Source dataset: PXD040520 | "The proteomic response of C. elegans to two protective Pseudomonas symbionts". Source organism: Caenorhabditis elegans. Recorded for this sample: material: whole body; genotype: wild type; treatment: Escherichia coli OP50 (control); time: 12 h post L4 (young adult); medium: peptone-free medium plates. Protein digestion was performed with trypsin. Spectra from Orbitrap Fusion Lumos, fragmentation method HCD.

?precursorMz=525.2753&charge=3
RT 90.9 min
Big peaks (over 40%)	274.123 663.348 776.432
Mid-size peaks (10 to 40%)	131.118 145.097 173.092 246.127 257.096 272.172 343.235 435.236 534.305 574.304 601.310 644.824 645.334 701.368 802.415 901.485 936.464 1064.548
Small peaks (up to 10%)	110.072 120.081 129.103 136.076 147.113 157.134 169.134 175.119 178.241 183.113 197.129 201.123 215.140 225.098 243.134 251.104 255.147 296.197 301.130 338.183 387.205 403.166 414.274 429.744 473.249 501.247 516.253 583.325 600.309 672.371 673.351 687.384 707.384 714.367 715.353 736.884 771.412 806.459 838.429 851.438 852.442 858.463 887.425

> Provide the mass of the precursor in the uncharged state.
It comes to 1572.804 Da, via (m/z − 1.00728) × 3.

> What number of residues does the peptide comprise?
The peptide is 14 residues long.

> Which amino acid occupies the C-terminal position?
Lysine, i.e. K.

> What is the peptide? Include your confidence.
TALSHYVDIC[+57.0215]APVK
Chance of being right: 99%

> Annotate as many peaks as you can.
y9 = 1064.548 | a2 = 145.097 | y7 = 802.415 | y8 = 901.485 | y10 2+ = 601.310 | y3 = 343.235 | y5 = 574.304 | b2 = 173.092 | y11 2+ = 644.824 | y12 2+ = 701.368 | imm(Y) = 136.076 | y6 = 687.384 | internal LSH = 338.183 | y13 2+ = 736.884 | y4 = 414.274 | b8 = 887.425 | y1 = 147.113 | y1-H2O = 129.103 | imm(H) = 110.072 | internal LSHY = 501.247

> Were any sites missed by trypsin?
Count: 0.